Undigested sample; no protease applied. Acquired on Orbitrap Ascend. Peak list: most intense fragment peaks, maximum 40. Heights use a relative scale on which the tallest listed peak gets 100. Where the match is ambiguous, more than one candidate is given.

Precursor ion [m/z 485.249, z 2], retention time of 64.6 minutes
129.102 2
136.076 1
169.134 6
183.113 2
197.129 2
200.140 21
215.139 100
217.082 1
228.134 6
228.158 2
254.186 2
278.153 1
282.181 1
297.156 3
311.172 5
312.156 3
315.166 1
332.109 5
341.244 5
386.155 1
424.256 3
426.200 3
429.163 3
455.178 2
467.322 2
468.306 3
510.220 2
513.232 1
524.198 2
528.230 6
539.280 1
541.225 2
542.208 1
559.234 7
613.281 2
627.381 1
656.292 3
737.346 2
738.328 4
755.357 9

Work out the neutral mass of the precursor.
First m/z − 1.00728, then × 2: 968.483 Da.

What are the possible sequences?
NISEDPVPV
Match confidence: almost certain, 99%
Lower-ranked matches: none in contention

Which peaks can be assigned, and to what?
197.129 y(2)-H2O+, 200.140 a(2)+, 215.139 y(2)+, 217.082 int. SE, 228.134 b(2)+, 297.156 b(3)-H2O+, 312.156 int. DPV, 315.166 b(3)+, 332.109 int. SED, 426.200 b(4)-H2O+, 429.163 int. SEDP, 541.225 b(5)-H2O+, 542.208 b(5)-NH3+, 559.234 b(5)+, 656.292 b(6)+, 737.346 b(7)-H2O+, 738.328 b(7)-NH3+, 755.357 b(7)+

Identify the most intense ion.
The peak at m/z 215.139 comes from y(2)+, that is, the last 2 residues (PV), charge 1+.

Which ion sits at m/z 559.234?
That peak, m/z 559.234, is b(5)+: the first 5 residues (NISED), charge 1+.

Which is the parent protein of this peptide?
VIP peptides (VIP, P01282), residues 114 to 122.